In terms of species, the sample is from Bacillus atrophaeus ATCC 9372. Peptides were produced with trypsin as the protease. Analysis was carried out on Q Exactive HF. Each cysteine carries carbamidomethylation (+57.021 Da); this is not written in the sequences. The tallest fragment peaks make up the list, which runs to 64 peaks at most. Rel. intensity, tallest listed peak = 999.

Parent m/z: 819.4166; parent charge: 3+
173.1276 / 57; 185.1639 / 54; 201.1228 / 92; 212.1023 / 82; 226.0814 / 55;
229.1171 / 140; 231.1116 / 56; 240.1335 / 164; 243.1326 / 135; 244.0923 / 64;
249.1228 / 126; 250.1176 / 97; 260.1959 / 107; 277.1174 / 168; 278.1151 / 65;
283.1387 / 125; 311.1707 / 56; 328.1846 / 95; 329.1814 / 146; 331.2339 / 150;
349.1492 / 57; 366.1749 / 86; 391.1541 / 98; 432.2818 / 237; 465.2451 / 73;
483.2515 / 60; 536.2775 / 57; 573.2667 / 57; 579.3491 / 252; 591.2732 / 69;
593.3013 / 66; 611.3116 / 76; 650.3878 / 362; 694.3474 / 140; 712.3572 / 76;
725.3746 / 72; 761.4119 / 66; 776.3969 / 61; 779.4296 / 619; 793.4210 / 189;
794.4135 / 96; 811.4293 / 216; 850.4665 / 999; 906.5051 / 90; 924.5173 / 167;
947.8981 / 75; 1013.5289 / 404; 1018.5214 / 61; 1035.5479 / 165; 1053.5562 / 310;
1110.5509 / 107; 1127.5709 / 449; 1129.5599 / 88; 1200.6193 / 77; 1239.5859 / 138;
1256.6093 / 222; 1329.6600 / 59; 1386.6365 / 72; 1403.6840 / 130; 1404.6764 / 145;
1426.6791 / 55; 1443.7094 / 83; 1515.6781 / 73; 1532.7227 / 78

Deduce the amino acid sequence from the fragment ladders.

Precursor record: m/z 819.4166 | charge 3+ | neutral mass 2455.228 Da.

The y ions, taken from the C-terminus, build up from water plus a proton (19.018):
y2 260.1959: +241.1781 = possibly K + L/I (order not shown)
y3 331.2339: +71.0380 = A
y4 432.2818: +101.0479 = T
y5 579.3491: +147.0673 = F
y6 650.3878: +71.0387 = A
y7 779.4296: +129.0418 = E
y8 850.4665: +71.0369 = A
y9 1013.5289: +163.0624 = Y
y10 1127.5709: +114.0420 = N
y11 1256.6093: +129.0384 = E
y12 1403.6840: +147.0747 = F
y13 1532.7227: +129.0387 = E
From the last y ion to the intact peptide (MH+): 923.51 = a stretch that the mass alone does not identify

Starting from a proton (1.007), the b series reads from the N-terminus:
b(n) 329.1814: +328.1741 = a stretch that the mass alone does not identify
b(n) 611.3116: +282.1302 = a stretch that the mass alone does not identify
b(n) 712.3572: +101.0456 = T
b(n) 811.4293: +99.0721 = V
b(n) 924.5173: +113.0880 = L/I
b(n) 1053.5562: +129.0389 = E
b(n) 1200.6193: +147.0631 = F
b(n) 1329.6600: +129.0407 = E
b(n) 1443.7094: +114.0494 = N

What the steps support is <gap 328.1741><gap 282.1302>TVLEFENYAEAFTA<gap 241.1781>; they leave the rest open. L is written for L/I.

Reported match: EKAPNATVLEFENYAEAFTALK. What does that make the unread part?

328.1741 = EKA (calculated 328.175)
282.1302 = PNA (calculated 282.133)
241.1781 = LK (calculated 241.179)
Whole peptide: calculated 2455.227 Da, measured 2455.228.

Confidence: 0.99
Assignments: {"y2": 260.1959, "y3": 331.2339, "y4": 432.2818, "y5": 579.3491, "y6": 650.3878, "y7": 779.4296, "y8": 850.4665, "y9": 1013.5289, "y10": 1127.5709, "y11": 1256.6093, "y12": 1403.6840, "y13": 1532.7227, "y21+++": 776.3969, "b3": 329.1814, "b6": 611.3116, "b7": 712.3572, "b8": 811.4293, "b9": 924.5173, "b10": 1053.5562, "b11": 1200.6193, "b12": 1329.6600, "b13": 1443.7094, "y7-H2O": 761.4119, "y10-NH3": 1110.5509, "y11-NH3": 1239.5859, "b2-H2O": 240.1335, "b3-H2O": 311.1707, "b6-H2O": 593.3013, "b7-H2O": 694.3474, "b8-H2O": 793.4210, "b9-H2O": 906.5051, "b10-H2O": 1035.5479, "b13-NH3": 1426.6791, "internal-TV-CO": 173.1276, "internal-TV": 201.1228, "internal-PN": 212.1023, "internal-EN-H2O": 226.0814, "internal-FT-H2O": 231.1116, "internal-LE": 243.1326, "internal-EN": 244.0923, "internal-FT": 249.1228, "internal-NY-CO": 250.1176, "internal-EF": 277.1174, "internal-NY": 278.1151, "internal-APN": 283.1387, "internal-NYA": 349.1492, "internal-PNATV": 483.2515, "y12 iso1": 1404.6764}